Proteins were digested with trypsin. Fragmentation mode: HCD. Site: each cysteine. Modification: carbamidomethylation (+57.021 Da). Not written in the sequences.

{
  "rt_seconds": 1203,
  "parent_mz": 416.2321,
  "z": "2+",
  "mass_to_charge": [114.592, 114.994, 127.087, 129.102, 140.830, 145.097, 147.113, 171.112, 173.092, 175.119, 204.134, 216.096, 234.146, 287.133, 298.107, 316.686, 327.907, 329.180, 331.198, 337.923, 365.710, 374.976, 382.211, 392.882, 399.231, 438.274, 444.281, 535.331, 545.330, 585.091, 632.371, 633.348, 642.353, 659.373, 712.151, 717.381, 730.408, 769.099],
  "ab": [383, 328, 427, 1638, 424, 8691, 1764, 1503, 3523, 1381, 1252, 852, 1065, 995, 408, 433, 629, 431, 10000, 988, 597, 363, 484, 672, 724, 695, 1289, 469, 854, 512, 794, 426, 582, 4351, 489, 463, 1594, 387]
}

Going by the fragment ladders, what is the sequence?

The precursor ion (m/z 416.2321, charge 2+) has a neutral mass of 830.450 Da.

y series, read from the C-terminus, beginning at water plus a proton (19.018):
y1 147.113: +128.095 = K
y2 234.146: +87.033 = S
y3 331.198: +97.052 = P
y4 444.281: +113.083 = L/I
y5 545.330: +101.049 = T
y6 659.373: +114.043 = N
y7 730.408: +71.035 = A
From the final y ion to the whole peptide (MH+): 101.05 = T

b series (read from the N-terminus; start 1.007, a proton):
b2 173.092: +172.085 = a gap consistent with A + T
b3 287.133: +114.041 = N

Peptide matched to the spectrum: TANTLPSK, computed mass 830.450 Da. These steps cannot tell L from I.

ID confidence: near certain, 99%
Fragment assignments: 129.102 y1-H2O+ | 145.097 a2+ | 147.113 y1+ | 173.092 b2+ | 216.096 NT internal | 234.146 y2+ | 287.133 b3+ | 329.180 NTL internal | 331.198 y3+ | 365.710 y7++ | 444.281 y4+ | 545.330 y5+ | 642.353 y6-NH3+ | 659.373 y6+ | 730.408 y7+